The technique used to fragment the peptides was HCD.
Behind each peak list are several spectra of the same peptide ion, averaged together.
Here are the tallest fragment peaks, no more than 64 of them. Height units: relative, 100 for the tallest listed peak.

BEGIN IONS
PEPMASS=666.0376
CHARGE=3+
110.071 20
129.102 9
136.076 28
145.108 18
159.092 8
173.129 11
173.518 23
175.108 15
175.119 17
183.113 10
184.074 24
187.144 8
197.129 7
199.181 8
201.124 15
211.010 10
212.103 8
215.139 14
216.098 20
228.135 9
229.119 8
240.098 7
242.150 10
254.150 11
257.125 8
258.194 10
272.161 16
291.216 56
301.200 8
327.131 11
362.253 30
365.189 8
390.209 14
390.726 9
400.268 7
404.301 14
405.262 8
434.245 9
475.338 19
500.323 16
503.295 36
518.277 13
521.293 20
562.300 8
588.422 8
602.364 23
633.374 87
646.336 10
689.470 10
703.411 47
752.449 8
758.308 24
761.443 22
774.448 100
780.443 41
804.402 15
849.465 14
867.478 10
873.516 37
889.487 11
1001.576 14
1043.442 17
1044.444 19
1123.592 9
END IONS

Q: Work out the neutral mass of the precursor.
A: The expression (m/z − 1.00728) × 3 evaluates to 1995.091 Da.

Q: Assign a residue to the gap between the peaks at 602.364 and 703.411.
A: Taking the difference yields 101.047, in agreement with threonine (T), residue mass 101.048.

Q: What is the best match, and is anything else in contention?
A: [+144.1021]-LFDIFSQQVATVIQSR
Conf.: confident

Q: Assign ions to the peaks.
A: 175.119 y1 +R, 390.209 y3 +QS, 503.295 y4 +I, 602.364 y5 +V, 703.411 y6 +T, 774.448 y7 +A, 873.516 y8 +V, 1001.576 y9 +Q, 258.194 b1 +[+144.1021]-L, 405.262 b2 +F, 633.374 b4 +DI, 780.443 b5 +F, 867.478 b6 +S, 1123.592 b8 +QQ, 849.465 b6-H2O, 752.449 a5, 173.129 int. TV-CO, 183.113 int. TV-H2O, 201.124 int. TV, 216.098 int. SQ, 228.135 int. QV, 229.119 int. DI, 242.150 int. IQ, 254.150 int. VAT-H2O, 257.125 int. QQ, 272.161 int. VAT, 145.108 cleaved tag

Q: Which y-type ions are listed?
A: y1, y3, y4, y5, y6, y7, y8 and y9.

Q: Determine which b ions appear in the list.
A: b1, b2, b4, b5, b6 and b8.